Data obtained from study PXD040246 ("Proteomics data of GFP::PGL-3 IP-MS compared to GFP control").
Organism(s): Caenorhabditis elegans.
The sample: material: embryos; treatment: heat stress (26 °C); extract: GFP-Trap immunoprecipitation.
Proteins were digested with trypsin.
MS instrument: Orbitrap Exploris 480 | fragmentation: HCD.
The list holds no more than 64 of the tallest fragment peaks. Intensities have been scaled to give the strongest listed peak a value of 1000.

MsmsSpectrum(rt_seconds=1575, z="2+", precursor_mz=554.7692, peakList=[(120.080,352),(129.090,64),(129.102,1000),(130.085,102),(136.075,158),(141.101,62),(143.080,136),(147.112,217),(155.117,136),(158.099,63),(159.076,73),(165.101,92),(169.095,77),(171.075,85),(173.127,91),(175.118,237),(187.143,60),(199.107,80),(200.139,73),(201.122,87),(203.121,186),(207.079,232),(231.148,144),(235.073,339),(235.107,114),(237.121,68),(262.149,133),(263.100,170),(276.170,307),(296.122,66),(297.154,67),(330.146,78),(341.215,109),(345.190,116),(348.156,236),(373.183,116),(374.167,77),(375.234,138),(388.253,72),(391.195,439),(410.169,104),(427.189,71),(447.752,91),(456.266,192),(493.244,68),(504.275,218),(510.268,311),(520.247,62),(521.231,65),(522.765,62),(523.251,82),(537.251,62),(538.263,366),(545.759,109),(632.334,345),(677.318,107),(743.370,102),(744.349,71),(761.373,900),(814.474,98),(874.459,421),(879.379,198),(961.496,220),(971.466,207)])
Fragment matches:
171.075  b2-64
175.118  y1
207.079  a2
235.073  b2
262.149  y2
330.146  b3-18
348.156  b3
375.234  y3
504.275  y4
522.765  p-64^2
545.759  p-18^2
632.334  y5
743.370  y6-18
744.349  y6-17
761.373  y6
874.459  y7
961.496  y8
Candidate peptides:
1) M[Oxidation]SIEQELSR, almost certain, 99%
Precursor mass error: +0.7 ppm | Explained intensity: 36% | Cleavages seen: 8 of 8 | Protein: Condensin complex subunit 1 (dpy-28, Q9U2M1) | Species: Caenorhabditis elegans | Observed mass: 1107.524 Da